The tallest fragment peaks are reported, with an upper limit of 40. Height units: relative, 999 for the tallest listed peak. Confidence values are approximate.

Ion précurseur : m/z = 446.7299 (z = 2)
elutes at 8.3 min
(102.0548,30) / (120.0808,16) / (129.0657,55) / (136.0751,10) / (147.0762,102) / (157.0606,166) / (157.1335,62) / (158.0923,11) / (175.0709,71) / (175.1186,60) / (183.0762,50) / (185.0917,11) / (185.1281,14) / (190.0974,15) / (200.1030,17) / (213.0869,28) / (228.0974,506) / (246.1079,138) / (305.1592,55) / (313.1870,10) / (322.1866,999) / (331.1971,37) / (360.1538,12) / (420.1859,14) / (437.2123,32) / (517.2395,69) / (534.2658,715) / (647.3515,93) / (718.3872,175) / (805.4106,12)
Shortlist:
* SSAIPDFR (confidence 99%)
Modifications: none | Molecular formula: C39H61N11O13 | Error: +0.2 ppm | Matched intensity: 94% | Bond coverage: 7 of 7 | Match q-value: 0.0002 | Measured neutral mass: 891.445 Da | Residues the ladder does not order: none
Explained peaks:
  322.19 y2
  534.27 y4
  228.10 b3-H2O
  718.39 y6
  157.06 b2-H2O
  246.11 b3
  147.08 a2
  647.35 y5
  175.07 b2
  517.24 y4-NH3
  157.13 int(AI-CO)
  175.12 y1
  305.16 y2-NH3
  437.21 y3
  213.09 int(PD)
  120.08 Imm-F
  185.13 int(AI)
  420.19 y3-NH3
  360.15 int(PDF)
  805.41 y7
  185.09 int(PD-CO)
  158.09 y1-NH3

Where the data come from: Digest: trypsin. Acquisition was done on Orbitrap Fusion Lumos.